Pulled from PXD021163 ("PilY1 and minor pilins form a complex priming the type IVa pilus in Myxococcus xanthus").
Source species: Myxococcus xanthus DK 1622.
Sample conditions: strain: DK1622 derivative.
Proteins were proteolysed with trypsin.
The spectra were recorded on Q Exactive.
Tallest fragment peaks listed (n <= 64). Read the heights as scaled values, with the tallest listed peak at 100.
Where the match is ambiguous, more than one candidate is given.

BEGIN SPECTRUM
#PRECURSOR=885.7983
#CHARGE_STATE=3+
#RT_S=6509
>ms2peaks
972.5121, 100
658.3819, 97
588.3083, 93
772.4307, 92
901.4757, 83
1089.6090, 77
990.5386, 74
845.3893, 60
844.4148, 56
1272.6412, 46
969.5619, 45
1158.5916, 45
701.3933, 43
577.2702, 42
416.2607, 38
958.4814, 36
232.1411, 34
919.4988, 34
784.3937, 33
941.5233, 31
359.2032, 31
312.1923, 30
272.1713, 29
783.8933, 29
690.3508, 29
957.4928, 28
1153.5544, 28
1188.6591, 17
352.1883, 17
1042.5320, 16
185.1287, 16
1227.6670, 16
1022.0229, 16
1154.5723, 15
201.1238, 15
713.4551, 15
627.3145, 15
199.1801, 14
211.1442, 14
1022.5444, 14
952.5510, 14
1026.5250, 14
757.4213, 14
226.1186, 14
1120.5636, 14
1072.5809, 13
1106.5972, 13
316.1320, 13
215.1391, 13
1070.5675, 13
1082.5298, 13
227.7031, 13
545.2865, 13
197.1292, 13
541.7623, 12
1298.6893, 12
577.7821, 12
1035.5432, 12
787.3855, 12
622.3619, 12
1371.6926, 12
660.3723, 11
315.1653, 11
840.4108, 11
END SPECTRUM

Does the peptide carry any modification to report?
Yes, this peptide carries oxidation on M12.

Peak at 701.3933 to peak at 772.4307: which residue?
Gap of 71.0374 observed, consistent with residue mass 71.0371 for alanine (A).

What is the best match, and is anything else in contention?
KELSTVPLTPAM(ox)VNWAEALGDAIGR - 0.99

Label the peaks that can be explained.
185.13 -> int(AL) | 197.13 -> int(VP) | 201.12 -> int(LS) | 211.14 -> int(PL) | 215.14 -> int(LT) | 232.14 -> y2 | 312.19 -> int(PLT) | 316.13 -> int(PAM(ox)) | 416.26 -> y4 | 588.31 -> y6 | 627.31 -> int(PLTPAM(ox)) | 658.38 -> b6 | 701.39 -> y7 | 772.43 -> y8 | 901.48 -> y9 | 952.55 -> b9-17 | 969.56 -> b9 | 972.51 -> y10 | 1120.56 -> b21(2+) | 1158.59 -> y11 | 1272.64 -> y12 | 1371.69 -> y13

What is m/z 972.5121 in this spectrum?
That's y10 at m/z 972.5121, in other words the last 10 residues (AEALGDAIGR), charge 1+.

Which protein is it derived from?
Vegetative protein (MXAN_2650, Q1D904), residues 6 to 30.

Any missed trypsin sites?
Count: 1. Location: after K1.